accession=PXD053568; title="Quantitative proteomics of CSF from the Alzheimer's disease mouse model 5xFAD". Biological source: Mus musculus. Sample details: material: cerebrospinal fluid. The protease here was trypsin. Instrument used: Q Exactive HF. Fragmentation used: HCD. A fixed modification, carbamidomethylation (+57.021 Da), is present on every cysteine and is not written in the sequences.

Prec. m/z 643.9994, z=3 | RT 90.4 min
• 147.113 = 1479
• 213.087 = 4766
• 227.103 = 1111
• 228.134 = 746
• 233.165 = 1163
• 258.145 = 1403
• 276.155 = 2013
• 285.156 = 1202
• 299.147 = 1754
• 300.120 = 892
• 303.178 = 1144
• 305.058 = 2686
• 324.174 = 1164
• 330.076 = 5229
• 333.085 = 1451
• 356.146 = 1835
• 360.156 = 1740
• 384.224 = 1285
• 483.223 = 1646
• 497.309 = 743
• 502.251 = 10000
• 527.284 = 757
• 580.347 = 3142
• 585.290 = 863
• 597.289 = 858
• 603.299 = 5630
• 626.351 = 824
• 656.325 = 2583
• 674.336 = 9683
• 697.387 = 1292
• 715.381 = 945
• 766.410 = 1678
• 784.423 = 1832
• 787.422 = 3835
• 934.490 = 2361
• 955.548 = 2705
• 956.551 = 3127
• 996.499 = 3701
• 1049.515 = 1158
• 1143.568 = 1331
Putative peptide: VGVQLEASPDFLATPEEK
Assignment confidence: confident, 98%
Formula: C86H136N20O30; Monoisotopic mass: 1928.9731 Da; Error: +1.7 ppm; Intensity explained: 70%; Backbone bonds with an ion: 13 of 17; Order not shown by the fragments: V1-Q4, P15-E16
What each peak is: 147.113 is y_1 | 213.087 is int(PD) | 227.103 is int(PE) | 228.134 is int(VQ) | 258.145 is y_2-H2O | 276.155 is y_2 | 285.156 is int(GVQ) | 300.120 is int(SPD) | 356.146 is int(PEE) | 360.156 is int(PDF) | 384.224 is b_4 | 497.309 is b_5 | 502.251 is y_4 | 585.290 is y_5-H2O | 603.299 is y_5 | 626.351 is b_6 | 656.325 is y_6-H2O | 674.336 is y_6 | 697.387 is b_7 | 766.410 is b_8-H2O | 784.423 is b_8 | 787.422 is y_7 | 934.490 is y_8 | 996.499 is b_10 | 1049.515 is y_9 | 1143.568 is b_11